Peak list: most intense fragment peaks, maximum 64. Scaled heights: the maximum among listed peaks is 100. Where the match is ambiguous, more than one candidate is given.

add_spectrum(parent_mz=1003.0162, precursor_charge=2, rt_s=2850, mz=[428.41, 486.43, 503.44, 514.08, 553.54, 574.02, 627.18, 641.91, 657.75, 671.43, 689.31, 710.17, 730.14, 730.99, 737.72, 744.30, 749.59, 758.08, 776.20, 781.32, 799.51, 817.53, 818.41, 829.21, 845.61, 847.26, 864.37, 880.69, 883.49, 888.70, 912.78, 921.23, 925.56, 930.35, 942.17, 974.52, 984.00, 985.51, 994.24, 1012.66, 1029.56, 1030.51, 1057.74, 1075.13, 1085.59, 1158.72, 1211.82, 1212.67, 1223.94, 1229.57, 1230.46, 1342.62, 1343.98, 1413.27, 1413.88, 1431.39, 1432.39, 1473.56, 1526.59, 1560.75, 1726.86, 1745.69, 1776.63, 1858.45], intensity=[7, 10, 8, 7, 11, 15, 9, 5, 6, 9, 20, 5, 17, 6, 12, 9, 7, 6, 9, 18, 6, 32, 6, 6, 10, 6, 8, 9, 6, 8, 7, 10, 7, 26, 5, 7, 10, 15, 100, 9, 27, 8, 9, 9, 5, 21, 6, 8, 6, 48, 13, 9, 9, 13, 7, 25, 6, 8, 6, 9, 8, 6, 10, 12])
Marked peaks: 994.24 parent-18^2; 1229.57 y11; 817.53 y7; 1029.56 y9; 930.35 y8; 1431.39 b13; 1158.72 y10; 689.31 y6; 781.32 y14^2; 574.02 y5; 1230.46 y11+i; 737.72 y13^2; 1776.63 y16; 845.61 y15^2; 776.20 b7; 1342.62 y12; 1075.13 b10; 1560.75 y14; 1473.56 y13; 1030.51 y9+i; 888.70 y16^2; 1212.67 y11-17; 514.08 b5-18; 1432.39 b13+i; 758.08 b7-18; 1745.69 b16; 818.41 y7+i; 829.21 b8-18; 847.26 b8
Plausible peptides:
* EVSESMLAEVLKDANELK, probability 0.99
Modifications: none
Elemental formula: C85H145N21O32S
Calculated mass: 2004.0085 Da
Mass error: +4.6 ppm
Matched intensity: 63%
Bond coverage: 13 of 17
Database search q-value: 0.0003
From protein: Bifunctional protein FolD (folD, A0A1F2PEK7)
Location: 10-27
Neutral mass: 2004.018 Da

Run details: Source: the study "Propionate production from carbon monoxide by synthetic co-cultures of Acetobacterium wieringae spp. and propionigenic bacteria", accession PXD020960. The study's record names Acetobacterium wieringae and Anaerotignum neopropionicum DSM 3847. The sample: strain: Acetobacterium wieringae strain JM + Anaerotignum neopropionicum DSM 3847; material: cell pellet; treatment: carbon monoxide with 20 mM acetate; medium: basal medium with 1 mM formate, 0.1 g/L yeast extract, 20 mM acetate, CO/N2/CO2 (50:30:20) headspace; time: day 4; extract: SDS lysate, in-gel trypsin digest; fraction: gel slice 1. Digestion of the proteins employed trypsin. Fragmentation was carried out by CID, with LTQ Orbitrap as the instrument. Expect fragment mass errors of up to 0.5 m/z.